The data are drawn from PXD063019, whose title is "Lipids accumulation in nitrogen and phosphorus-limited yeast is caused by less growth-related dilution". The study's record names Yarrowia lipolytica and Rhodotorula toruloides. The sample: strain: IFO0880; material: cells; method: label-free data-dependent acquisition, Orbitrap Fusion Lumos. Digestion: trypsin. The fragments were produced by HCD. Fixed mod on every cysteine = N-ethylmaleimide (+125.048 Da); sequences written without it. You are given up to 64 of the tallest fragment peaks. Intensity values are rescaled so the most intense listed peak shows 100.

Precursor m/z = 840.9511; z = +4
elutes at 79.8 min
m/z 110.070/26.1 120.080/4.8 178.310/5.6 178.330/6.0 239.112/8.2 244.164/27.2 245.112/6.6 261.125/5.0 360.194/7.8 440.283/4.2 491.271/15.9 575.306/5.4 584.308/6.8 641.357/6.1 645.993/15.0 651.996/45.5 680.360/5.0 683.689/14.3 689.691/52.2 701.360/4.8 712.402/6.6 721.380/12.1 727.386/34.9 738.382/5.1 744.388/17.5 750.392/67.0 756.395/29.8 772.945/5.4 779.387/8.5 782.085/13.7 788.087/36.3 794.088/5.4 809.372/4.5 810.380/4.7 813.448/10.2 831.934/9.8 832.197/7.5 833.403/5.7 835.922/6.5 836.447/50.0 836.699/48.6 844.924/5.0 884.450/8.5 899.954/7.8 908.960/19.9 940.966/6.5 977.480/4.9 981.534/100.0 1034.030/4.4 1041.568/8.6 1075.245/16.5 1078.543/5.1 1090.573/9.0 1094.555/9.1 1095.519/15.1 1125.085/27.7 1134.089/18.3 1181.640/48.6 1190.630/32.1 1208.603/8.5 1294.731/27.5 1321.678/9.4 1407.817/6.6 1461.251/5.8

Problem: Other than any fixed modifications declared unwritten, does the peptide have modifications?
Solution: None to report.

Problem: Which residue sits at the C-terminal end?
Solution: That is lysine (K).

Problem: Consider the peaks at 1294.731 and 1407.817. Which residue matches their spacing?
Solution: The residue mass of leucine or isoleucine (L/I) is 113.084, which matches the gap of 113.086.

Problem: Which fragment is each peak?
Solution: 244.164 y2 | 440.283 y4 | 641.357 y6 | 712.402 y7 | 813.448 y8 | 981.534 y10 | 491.271 y10++ | 1181.640 y12 | 1294.731 y13 | 1407.817 y14 | 772.945 y15++ | 1041.568 y30+++ | 1075.245 y31+++ | 239.112 b2 | 584.308 b11++ | 701.360 b13++ | 844.924 b16++ | 908.960 b17++ | 977.480 b18++ | 651.996 b18+++ | 1034.030 b19++ | 689.691 b19+++ | 1090.573 b20++ | 727.386 b20+++ | 1134.089 b21++ | 756.395 b21+++ | 1190.630 b22++ | 794.088 b22+++ | 1461.251 b28++ | 575.306 b11-H2O++ | 779.387 b15-H2O++ | 835.922 b16-H2O++ | 899.954 b17-H2O++ | 1125.085 b21-H2O++ | 836.447 precursor-H2O++++ | 836.699 precursor-NH3++++ | 110.070 immonium H | 120.080 immonium F

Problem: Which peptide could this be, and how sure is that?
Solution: HTTLRPTTATSFSSSLQHLLSLPATASNPVPK
Match probability: 0.99
Other contenders: nothing close

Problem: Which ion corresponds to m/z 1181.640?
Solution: The ion y12 gives the peak at m/z 1181.640; it corresponds to the last 12 residues (SLPATASNPVPK), charge 1+.

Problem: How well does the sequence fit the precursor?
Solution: The calculated value is m/z 840.9532, and the resulting error is -2.5 ppm.

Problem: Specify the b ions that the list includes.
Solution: b2, b11, b13, b16, b17, b18, b19, b20, b21, b22 and b28.

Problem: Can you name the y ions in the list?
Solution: y2, y4, y6, y7, y8, y10, y12, y13, y14, y15, y30 and y31.